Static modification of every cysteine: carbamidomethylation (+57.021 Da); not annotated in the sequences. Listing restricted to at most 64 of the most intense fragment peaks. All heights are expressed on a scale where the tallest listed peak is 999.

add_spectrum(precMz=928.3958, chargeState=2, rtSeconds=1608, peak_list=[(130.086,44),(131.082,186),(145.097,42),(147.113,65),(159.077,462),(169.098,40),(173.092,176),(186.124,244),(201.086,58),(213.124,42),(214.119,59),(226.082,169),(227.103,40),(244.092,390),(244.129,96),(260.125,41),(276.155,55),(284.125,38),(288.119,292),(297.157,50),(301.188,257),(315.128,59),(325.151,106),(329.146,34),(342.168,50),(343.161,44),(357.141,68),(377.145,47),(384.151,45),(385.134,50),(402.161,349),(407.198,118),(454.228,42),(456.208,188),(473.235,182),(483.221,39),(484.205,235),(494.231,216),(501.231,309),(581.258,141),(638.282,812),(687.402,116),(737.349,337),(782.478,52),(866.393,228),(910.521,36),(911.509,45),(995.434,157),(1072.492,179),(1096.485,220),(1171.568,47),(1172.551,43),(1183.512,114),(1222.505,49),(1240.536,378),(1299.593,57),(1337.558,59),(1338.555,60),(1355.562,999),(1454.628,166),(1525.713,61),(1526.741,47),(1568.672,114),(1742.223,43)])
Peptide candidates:
- SAENVN(+0.98)GSTEEVGSSMEK	99%
PTMs: deamidation on N6
Elemental formula: C72H118N20O35S
Calculated mass: 1854.7789 Da
Precursor error: -1.0 ppm
Source protein: Methyl-accepting chemotaxis protein DifA (difA, Q1CXR0)
Position in protein: 125-142
Taxon: Myxococcus xanthus
Marked peaks:
130.086	y1-NH3
131.082	a2
147.113	y1
159.077	b2
173.092	internal-AE-CO
186.124	internal-NV-CO
201.086	internal-AE
214.119	internal-NV
226.082	internal-EN-H2O
244.092	internal-EN
244.129	internal-VGS
260.125	a3
276.155	y2
288.119	b3
315.128	internal-AEN
325.151	internal-ENV-H2O
329.146	internal-NVN(+0.98)
343.161	internal-ENV
384.151	b4-H2O
385.134	b4-NH3
402.161	b4
407.198	y3
473.235	a5
483.221	b5-H2O
484.205	b5-NH3
494.231	y4
501.231	b5
581.258	y5
638.282	y6
737.349	y7
866.393	y8
995.434	y9
1096.485	y10
1183.512	y11
1240.536	y12
1337.558	y13-H2O
1338.555	y13-H2O M+1
1355.562	y13
1454.628	y14
1568.672	y15

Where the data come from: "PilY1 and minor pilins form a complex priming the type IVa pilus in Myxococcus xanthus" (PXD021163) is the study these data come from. The sample was taken from Myxococcus xanthus DK 1622. Conditions of this sample: strain: DK1622 derivative. Proteins were subjected to digestion with trypsin. Data were collected on Q Exactive.